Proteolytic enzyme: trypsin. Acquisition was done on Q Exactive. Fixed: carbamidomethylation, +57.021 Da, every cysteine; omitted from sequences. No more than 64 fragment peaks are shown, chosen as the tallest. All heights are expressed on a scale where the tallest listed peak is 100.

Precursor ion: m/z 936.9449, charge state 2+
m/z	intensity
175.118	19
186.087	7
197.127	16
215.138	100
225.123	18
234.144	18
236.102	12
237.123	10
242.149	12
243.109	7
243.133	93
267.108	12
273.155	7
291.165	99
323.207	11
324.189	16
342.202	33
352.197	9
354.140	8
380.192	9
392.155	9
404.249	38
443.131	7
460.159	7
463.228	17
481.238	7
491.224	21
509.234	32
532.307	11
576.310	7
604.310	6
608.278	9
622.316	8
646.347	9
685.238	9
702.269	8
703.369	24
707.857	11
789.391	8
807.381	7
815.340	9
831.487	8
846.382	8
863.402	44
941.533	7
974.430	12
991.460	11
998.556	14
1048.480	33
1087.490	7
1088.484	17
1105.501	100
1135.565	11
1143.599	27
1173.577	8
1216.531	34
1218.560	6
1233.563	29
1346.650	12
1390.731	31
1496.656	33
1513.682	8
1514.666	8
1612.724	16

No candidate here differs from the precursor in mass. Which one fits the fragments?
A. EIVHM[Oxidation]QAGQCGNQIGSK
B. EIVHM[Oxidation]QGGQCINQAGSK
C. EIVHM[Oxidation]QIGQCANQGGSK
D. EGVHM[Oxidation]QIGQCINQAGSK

A
Number of matched b and y ions: 11 for A, 5 for B, 4 for C and 3 for D.

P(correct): 99%
What each peak is: 186.087 (int(GQ)) | 215.138 (a2) | 225.123 (b2-H2O) | 234.144 (y2) | 242.149 (int(QI)) | 243.109 (int(NQ)) | 243.133 (b2) | 273.155 (y3-H2O) | 291.165 (y3) | 324.189 (b3-H2O) | 342.202 (b3) | 404.249 (y4) | 460.159 (int(QCGN)) | 532.307 (y5) | 608.278 (b5-H2O) | 646.347 (y6) | 703.369 (y7) | 807.381 (b7-H2O) | 846.382 (y8-NH3) | 863.402 (y8) | 974.430 (y9-NH3) | 991.460 (y9) | 1048.480 (y10) | 1612.724 (y15-H2O)